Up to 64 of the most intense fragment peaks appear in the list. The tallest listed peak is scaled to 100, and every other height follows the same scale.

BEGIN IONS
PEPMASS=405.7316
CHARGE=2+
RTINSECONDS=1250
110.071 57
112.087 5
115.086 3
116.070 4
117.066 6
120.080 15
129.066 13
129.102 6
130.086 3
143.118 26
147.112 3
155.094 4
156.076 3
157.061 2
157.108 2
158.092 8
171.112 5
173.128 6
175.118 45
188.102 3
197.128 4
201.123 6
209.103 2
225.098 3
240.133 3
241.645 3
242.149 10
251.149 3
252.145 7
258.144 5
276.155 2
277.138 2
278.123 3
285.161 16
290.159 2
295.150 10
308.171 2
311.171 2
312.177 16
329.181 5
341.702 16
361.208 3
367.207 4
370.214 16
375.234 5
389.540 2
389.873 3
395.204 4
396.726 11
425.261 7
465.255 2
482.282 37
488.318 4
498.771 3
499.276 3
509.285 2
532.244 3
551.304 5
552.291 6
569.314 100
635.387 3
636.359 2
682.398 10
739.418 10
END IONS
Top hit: AGLSGLHR (firm, 99%)
Mods: none
Molecular formula: C34H59N13O10
Precursor mass error: -2.6 ppm
Intensity explained: 81%
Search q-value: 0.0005
Species: Homo sapiens
Ions assigned:
immonium H: 110.071
immonium R-NH3: 112.087
b2: 129.066
int. GL-CO: 143.118
y1-H2O: 157.108
y1-NH3: 158.092
int. GL: 171.112
int. LS-CO: 173.128
y1: 175.118
int. LS: 201.123
int. GLS-H2O: 240.133
y4 2+: 241.645
b3: 242.149
int. LH: 251.149
int. GLS: 258.144
y5-H2O 2+: 276.155
y5 2+: 285.161
y2-NH3: 295.150
int. GLH: 308.171
b4-H2O: 311.171
y2: 312.177
b4: 329.181
y6 2+: 341.702
y7-H2O 2+: 361.208
y7 2+: 370.214
int. SGLH: 395.204
precursor-H2O 2+: 396.726
y3: 425.261
y4-NH3: 465.255
y4: 482.282
y5-H2O: 551.304
y5-NH3: 552.291
y5: 569.314
y6: 682.398
y7: 739.418

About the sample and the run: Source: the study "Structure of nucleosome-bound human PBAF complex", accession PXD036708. Organism: Homo sapiens. Experimental condition: strain: Expi293F; material: purified recombinant PBAF complex bound to acetylated nucleosome; treatment: DSS cross-linking with ADP-BeF3. Peptides were generated by digestion with trypsin. Mass spectrometer Q Exactive, fragmentation HCD.